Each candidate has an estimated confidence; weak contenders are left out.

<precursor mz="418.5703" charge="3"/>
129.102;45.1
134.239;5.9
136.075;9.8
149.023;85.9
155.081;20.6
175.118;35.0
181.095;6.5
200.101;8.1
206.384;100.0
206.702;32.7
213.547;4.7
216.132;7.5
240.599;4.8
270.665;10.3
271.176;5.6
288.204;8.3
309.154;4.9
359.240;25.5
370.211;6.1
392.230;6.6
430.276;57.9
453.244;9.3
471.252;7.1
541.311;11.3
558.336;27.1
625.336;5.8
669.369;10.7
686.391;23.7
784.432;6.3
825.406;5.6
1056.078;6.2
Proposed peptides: {"SKTPGPGAQAAIR": "very high, 98%"}
Modifications: none
Error: +0.2 ppm
Taxon: Pyrococcus furiosus
Neutral mass: 1252.689 Da
Assignments:
175.12: y1
216.13: b2
271.18: y2-17
288.20: y2
309.15: PGPG internal
359.24: y3
392.23: y8^2
430.28: y4
453.24: b5-18
471.25: b5
541.31: y5-17
558.34: y5
625.34: b7
669.37: y7-17
686.39: y7

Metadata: The sample originates from Pyrococcus furiosus. Conditions of this sample: material: His-tag affinity eluate from cell lysate; genotype: His-tagged rpoD (RNA polymerase subunit D); treatment: pulldown bait: His-tagged RNA polymerase; time: 12 hours growth; medium: half-strength SME with yeast extract, peptone, pyruvate; setting: 95 °C, anaerobic. The digest was prepared with trypsin. For these measurements the instrument was Q Exactive HF.